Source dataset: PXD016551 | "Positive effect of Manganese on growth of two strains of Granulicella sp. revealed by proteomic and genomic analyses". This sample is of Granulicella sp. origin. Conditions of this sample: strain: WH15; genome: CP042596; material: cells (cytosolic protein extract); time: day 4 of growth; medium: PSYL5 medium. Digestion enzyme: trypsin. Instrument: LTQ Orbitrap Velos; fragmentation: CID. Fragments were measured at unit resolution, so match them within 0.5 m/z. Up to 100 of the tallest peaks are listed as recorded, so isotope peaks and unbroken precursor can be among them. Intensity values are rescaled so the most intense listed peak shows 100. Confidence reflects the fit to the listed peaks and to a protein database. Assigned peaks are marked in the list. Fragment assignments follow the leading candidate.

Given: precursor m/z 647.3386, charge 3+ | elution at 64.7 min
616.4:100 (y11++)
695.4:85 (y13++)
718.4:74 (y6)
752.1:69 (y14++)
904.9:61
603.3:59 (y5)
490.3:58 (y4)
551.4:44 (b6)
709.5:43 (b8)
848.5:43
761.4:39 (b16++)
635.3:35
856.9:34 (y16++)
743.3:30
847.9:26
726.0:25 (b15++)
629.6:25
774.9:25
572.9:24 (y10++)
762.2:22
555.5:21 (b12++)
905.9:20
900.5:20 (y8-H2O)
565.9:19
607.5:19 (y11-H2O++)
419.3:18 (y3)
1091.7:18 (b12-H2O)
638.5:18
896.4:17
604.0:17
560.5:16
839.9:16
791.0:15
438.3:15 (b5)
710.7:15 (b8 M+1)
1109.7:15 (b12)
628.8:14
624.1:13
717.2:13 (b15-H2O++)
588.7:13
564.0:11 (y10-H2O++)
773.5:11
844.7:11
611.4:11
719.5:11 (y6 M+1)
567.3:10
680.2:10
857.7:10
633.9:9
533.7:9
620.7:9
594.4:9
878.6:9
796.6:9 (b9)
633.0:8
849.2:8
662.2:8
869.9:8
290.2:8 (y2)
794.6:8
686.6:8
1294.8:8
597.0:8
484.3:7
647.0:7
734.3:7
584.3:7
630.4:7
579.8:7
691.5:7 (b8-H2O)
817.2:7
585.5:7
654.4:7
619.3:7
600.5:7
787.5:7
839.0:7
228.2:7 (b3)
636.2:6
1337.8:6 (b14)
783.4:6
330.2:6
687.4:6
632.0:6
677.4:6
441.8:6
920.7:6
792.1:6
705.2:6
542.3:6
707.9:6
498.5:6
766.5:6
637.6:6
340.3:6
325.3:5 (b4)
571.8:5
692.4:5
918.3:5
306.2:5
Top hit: AGVPIIGTSPESIDLAEDR
How sure: very strong, 99%
Monoisotopic mass: 1938.9898 Da | Mass error: +2.1 ppm | Bonds covered: 12 of 18 | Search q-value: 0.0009